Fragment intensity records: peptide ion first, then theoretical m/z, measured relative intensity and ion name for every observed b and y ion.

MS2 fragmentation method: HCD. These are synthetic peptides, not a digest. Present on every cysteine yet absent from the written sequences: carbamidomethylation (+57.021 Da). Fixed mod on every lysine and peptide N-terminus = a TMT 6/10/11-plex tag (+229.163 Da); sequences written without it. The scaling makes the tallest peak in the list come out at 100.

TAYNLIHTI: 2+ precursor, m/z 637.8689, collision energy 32
m/z=233.150 RelativeIntensity=9 ann=y2
m/z=331.218 RelativeIntensity=3 ann=b1
m/z=370.208 RelativeIntensity=43 ann=y3
m/z=402.255 RelativeIntensity=6 ann=b2
m/z=483.293 RelativeIntensity=2 ann=y4
m/z=521.798 RelativeIntensity=48 ann=b7++
m/z=565.318 RelativeIntensity=8 ann=b3
m/z=572.322 RelativeIntensity=38 ann=b8++
m/z=679.361 RelativeIntensity=48 ann=b4
m/z=792.445 RelativeIntensity=88 ann=b5
m/z=905.529 RelativeIntensity=100 ann=b6
m/z=1042.588 RelativeIntensity=2 ann=b7

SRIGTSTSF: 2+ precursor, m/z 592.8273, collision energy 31
m/z=166.086 RelativeIntensity=36 ann=y1
m/z=253.118 RelativeIntensity=56 ann=y2
m/z=317.202 RelativeIntensity=6 ann=b1
m/z=322.208 RelativeIntensity=5 ann=b4++
m/z=354.166 RelativeIntensity=6 ann=y3
m/z=372.732 RelativeIntensity=10 ann=b5++
m/z=416.248 RelativeIntensity=14 ann=b6++
m/z=466.772 RelativeIntensity=42 ann=b7++
m/z=473.303 RelativeIntensity=8 ann=b2
m/z=510.288 RelativeIntensity=100 ann=b8++
m/z=712.351 RelativeIntensity=7 ann=y7
m/z=831.489 RelativeIntensity=9 ann=b6
m/z=868.452 RelativeIntensity=8 ann=y8
m/z=932.536 RelativeIntensity=21 ann=b7
m/z=1019.568 RelativeIntensity=13 ann=b8

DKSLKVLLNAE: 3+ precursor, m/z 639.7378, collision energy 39
m/z=148.060 RelativeIntensity=76 ann=y1
m/z=219.098 RelativeIntensity=59 ann=y2
m/z=333.140 RelativeIntensity=14 ann=y3
m/z=345.197 RelativeIntensity=100 ann=b1
m/z=351.731 RelativeIntensity=24 ann=b2++
m/z=395.247 RelativeIntensity=28 ann=b3++
m/z=451.789 RelativeIntensity=31 ann=b4++
m/z=630.418 RelativeIntensity=100 ann=b5++
m/z=679.952 RelativeIntensity=90 ann=b6++
m/z=702.455 RelativeIntensity=10 ann=b2
m/z=736.494 RelativeIntensity=76 ann=b7++
m/z=787.008 RelativeIntensity=17 ann=y10++
m/z=789.487 RelativeIntensity=7 ann=b3
m/z=793.036 RelativeIntensity=34 ann=b8++
m/z=850.058 RelativeIntensity=38 ann=b9++
m/z=885.576 RelativeIntensity=3 ann=b10++
m/z=902.571 RelativeIntensity=10 ann=b4
m/z=1015.635 RelativeIntensity=7 ann=y7

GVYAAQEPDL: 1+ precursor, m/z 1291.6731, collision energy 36
m/z=247.129 RelativeIntensity=3 ann=y2
m/z=287.192 RelativeIntensity=34 ann=b1
m/z=344.182 RelativeIntensity=13 ann=y3
m/z=386.260 RelativeIntensity=74 ann=b2
m/z=549.323 RelativeIntensity=93 ann=b3
m/z=620.361 RelativeIntensity=100 ann=b4
m/z=691.398 RelativeIntensity=66 ann=b5
m/z=819.456 RelativeIntensity=53 ann=b6
m/z=948.499 RelativeIntensity=21 ann=b7
m/z=1160.578 RelativeIntensity=3 ann=b9